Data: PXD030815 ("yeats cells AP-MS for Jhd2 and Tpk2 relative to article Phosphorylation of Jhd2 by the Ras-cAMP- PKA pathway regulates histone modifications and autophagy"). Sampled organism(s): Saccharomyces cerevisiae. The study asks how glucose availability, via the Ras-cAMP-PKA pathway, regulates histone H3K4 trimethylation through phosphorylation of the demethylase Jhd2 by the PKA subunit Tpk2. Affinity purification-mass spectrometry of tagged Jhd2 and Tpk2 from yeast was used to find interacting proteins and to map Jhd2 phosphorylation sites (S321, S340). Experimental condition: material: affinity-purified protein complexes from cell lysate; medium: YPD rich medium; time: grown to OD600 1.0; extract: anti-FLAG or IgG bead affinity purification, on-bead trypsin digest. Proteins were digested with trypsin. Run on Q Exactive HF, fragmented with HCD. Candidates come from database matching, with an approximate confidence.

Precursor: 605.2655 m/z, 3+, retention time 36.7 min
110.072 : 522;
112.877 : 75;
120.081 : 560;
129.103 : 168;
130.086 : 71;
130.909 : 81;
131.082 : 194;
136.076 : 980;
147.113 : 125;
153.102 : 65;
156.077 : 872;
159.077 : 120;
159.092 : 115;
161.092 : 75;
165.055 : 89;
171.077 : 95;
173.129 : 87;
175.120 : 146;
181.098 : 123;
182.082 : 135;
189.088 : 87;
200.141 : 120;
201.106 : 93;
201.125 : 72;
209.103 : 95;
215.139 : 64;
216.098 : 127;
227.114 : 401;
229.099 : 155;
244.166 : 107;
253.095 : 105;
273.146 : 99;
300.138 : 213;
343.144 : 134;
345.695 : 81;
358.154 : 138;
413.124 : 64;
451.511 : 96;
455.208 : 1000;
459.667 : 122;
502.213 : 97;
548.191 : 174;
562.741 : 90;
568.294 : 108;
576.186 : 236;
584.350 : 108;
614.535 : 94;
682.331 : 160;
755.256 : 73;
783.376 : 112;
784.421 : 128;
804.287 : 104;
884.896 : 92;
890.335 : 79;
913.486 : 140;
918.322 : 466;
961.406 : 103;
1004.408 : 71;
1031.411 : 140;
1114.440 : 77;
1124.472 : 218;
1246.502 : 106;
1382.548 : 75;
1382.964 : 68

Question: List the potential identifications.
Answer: YC(cam)DHPMNLTNLPMAH, near certain, 99%

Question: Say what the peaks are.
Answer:
- 110.072: imm. H
- 136.076: imm. Y
- 156.077: y1
- 201.106: internal PM-CO
- 209.103: y2-H2O
- 215.139: internal LT
- 216.098: internal TN
- 227.114: y2
- 229.099: internal PM
- 253.095: internal DH
- 300.138: internal PMA
- 343.144: internal PMN
- 358.154: y3
- 413.124: internal C(cam)DH
- 455.208: y4
- 459.667: b7^2
- 548.191: a4
- 568.294: y5
- 576.186: b4
- 682.331: y6
- 783.376: y7
- 804.287: b6
- 890.335: a7
- 918.322: b7
- 1031.411: b8
- 1114.440: b9-H2O
- 1246.502: b10

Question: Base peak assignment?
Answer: Identity of m/z 455.208: y4 - the last 4 residues (PMAH), charge 1+.